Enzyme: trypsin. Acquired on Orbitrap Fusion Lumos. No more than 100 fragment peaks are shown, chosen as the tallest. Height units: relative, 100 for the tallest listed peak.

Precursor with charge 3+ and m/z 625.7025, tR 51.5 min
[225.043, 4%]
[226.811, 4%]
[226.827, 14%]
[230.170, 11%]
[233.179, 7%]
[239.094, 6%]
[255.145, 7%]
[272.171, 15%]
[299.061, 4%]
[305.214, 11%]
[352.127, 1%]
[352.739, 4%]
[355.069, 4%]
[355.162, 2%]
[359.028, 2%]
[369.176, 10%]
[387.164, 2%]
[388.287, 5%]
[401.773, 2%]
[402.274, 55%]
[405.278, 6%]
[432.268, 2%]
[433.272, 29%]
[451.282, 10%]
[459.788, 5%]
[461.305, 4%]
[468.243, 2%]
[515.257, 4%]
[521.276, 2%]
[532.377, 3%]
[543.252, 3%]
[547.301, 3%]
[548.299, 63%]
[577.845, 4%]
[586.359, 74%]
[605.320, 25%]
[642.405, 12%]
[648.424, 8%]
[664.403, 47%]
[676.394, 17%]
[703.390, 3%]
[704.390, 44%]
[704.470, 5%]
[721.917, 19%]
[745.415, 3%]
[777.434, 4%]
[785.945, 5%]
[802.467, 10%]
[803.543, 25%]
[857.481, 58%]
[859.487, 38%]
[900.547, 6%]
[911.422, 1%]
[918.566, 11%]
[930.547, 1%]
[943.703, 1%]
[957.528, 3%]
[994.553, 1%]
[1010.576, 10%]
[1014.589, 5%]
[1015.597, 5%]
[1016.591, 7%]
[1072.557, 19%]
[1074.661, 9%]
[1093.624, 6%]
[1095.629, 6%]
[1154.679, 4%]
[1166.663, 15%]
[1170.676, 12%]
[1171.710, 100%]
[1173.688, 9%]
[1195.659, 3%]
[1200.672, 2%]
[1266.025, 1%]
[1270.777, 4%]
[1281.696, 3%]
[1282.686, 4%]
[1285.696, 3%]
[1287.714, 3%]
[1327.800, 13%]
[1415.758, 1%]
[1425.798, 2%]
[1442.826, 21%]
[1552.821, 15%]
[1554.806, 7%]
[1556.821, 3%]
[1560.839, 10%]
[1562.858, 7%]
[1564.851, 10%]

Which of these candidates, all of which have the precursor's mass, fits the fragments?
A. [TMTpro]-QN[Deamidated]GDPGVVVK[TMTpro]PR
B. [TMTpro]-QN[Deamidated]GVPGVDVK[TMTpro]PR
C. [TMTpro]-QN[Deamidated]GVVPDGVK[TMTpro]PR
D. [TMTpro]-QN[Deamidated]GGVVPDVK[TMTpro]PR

Choose B, [TMTpro]-QN[Deamidated]GVPGVDVK[TMTpro]PR.

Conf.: 99%
What each peak is:
mz,ion
255.145,y2-NH3
272.171,y2
305.214,intact tag
352.739,y3++
369.176,int(N[Deamidated]GVP)
402.274,y4++
405.278,a1
433.272,b1
459.788,y5++
468.243,int(PGVDV)
532.377,int(VK[TMTpro])
548.299,b2
577.845,y8-NH3++
586.359,y8++
605.320,b3
664.403,y10++
676.394,a4
704.390,b4
704.470,y3
721.917,y11++
802.467,b10++
803.543,y4
900.547,int(PGVDVK[TMTpro])
918.566,y5
957.528,b7
1072.557,b8
1074.661,y7
1154.679,y8-NH3
1171.710,y8
1270.777,y9
1327.800,y10
1425.798,y11-NH3
1442.826,y11